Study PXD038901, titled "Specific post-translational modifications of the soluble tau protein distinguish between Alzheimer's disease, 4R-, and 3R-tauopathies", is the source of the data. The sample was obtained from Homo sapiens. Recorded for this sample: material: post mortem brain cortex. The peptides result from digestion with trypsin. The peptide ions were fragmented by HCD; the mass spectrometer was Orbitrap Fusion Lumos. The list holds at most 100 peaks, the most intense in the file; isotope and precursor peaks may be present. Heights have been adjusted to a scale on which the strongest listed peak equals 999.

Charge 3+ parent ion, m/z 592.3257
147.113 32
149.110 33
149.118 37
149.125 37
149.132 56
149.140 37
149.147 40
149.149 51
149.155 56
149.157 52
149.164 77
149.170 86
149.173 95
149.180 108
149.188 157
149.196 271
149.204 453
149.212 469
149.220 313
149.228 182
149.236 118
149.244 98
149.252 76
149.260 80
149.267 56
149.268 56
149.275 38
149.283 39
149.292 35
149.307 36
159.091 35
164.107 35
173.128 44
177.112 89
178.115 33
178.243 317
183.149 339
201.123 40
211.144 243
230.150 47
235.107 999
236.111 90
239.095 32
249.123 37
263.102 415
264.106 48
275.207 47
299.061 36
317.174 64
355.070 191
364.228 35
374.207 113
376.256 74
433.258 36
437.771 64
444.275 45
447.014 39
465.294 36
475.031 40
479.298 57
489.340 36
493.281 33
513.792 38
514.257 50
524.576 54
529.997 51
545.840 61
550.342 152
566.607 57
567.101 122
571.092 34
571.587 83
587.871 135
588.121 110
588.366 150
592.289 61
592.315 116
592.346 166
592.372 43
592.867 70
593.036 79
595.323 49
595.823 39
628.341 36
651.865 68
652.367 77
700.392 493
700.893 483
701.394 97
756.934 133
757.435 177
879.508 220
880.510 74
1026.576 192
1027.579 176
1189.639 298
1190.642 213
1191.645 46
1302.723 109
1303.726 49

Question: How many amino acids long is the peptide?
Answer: 14 amino acid residues.

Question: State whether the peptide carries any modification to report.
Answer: The answer is no.

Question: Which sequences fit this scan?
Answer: DFLPLYFGWFLTKK (confidence 0.99)

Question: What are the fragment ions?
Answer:
y1: 147.113
y2: 275.207
y3: 376.256
y4: 489.340
y7: 879.508
y8: 1026.576
y8^2: 513.792
y9: 1189.639
y9^2: 595.323
y10: 1302.723
y10^2: 651.865
y11^2: 700.392
y12^2: 756.934
b2: 263.102
a2: 235.107
int. PLY: 374.207
imm. W: 159.091
a2+i: 236.111
b2+i: 264.106
y9^2+i: 595.823
y10^2+i: 652.367
y11^2+i: 700.893
y11^2+2i: 701.394
y12^2+i: 757.435
y7+i: 880.510
y8+i: 1027.579
y9+i: 1190.642
y9+2i: 1191.645
y10+i: 1303.726

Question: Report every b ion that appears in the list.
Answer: b2.

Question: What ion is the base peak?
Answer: m/z 235.107 represents a2, namely the first 2 residues (DF), charge 1+, minus CO.